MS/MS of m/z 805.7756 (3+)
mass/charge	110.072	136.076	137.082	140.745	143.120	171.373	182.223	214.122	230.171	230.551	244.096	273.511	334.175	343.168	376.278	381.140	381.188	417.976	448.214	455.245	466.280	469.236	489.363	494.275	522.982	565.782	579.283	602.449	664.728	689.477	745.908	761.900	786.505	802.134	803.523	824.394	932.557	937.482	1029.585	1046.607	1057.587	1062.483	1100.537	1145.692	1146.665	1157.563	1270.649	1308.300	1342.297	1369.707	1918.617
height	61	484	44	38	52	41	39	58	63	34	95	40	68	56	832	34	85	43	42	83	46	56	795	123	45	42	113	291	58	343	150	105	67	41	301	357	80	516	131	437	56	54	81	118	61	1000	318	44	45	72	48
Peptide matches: {"VGSHITGGDIYGIVNENSLIK(tmt)": "99%"}
Calculated monoisotopic mass: 2414.3008 Da
Explained intensity: 84%
Bonds covered: 14 of 20
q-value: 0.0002
From protein: V-type proton ATPase catalytic subunit A (Atp6v1a, P50516)
Measured neutral mass: 2414.305 Da
Order not shown by the fragments: V1-H4, T6-D9
Peak identities: 110.07 [immonium H] | 136.08 [immonium Y] | 214.12 [VN internal] | 230.17 [tag ion] | 244.10 [NE internal] | 334.18 [IYG internal] | 376.28 [y1] | 381.19 [b4] | 466.28 [a5] | 469.24 [b10++] | 489.36 [y2] | 494.28 [b5] | 579.28 [b12++] | 602.45 [y3] | 689.48 [y4] | 786.51 [y5-NH3] | 803.52 [y5] | 824.39 [b9] | 932.56 [y6] | 937.48 [b10] | 1029.59 [y7-NH3] | 1046.61 [y7] | 1100.54 [b11] | 1145.69 [y8] | 1157.56 [b12] | 1270.65 [b13] | 1369.71 [b14]

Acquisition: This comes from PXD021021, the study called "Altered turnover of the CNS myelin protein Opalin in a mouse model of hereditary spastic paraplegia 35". The sample was prepared from Mus musculus. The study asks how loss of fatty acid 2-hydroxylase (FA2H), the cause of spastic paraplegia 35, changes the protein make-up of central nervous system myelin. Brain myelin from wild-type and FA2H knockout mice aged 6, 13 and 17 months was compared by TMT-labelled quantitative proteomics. Sample details: material: brain myelin; mixed conditions: wild type and FA2H knockout at 6, 13 and 17 months. Protein cleavage by trypsin. The peptides were measured on LTQ Orbitrap Velos. Processing: isotope clusters collapsed and converted to charge 1; other peaks left as measured.